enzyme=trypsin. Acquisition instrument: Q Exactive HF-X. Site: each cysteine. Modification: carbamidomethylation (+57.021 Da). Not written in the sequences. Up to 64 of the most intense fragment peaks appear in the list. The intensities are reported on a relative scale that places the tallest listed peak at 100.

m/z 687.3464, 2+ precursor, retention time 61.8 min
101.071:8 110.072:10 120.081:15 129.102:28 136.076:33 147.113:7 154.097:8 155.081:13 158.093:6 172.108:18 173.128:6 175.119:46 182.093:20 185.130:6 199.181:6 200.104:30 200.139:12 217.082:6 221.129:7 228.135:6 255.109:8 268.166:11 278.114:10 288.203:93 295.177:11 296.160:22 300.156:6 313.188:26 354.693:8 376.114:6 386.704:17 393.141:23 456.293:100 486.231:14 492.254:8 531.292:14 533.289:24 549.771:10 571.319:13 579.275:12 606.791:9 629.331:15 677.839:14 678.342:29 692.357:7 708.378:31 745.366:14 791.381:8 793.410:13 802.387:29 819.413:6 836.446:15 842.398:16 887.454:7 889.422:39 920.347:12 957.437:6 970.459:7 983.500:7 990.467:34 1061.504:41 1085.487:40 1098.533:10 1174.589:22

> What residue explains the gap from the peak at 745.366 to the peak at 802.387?
gap=57.021; residue=glycine (G); residue mass=57.021

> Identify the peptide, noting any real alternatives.
QAIATSGPDMQVR
Certainty: 0.99

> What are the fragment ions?
a1: 101.071
int GP: 155.081
y1-NH3: 158.093
a2: 172.108
y1: 175.119
b2-H2O: 182.093
int AI: 185.130
b2: 200.104
int QV-CO: 200.139
int QV: 228.135
b3-H2O: 295.177
b3-NH3: 296.160
b3: 313.188
y4: 533.289
b7: 629.331
parent-H2O²⁺: 678.342
y6: 745.366
y7: 802.387
y8: 889.422
y9: 990.467
y10: 1061.504
y11: 1174.589

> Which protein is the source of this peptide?
Major vault protein (DPMN_006608, A0A9D4MVN2, Dreissena polymorpha), residues 798 to 810 (shared; other genes: 1).

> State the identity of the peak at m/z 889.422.
mz=889.422; ion=y8; description=the last 8 residues (SGPDMQVR), charge 1+

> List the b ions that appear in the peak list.
b2, b3 and b7.

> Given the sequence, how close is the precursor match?
The error is +1.0 ppm relative to the theoretical m/z of 687.3457.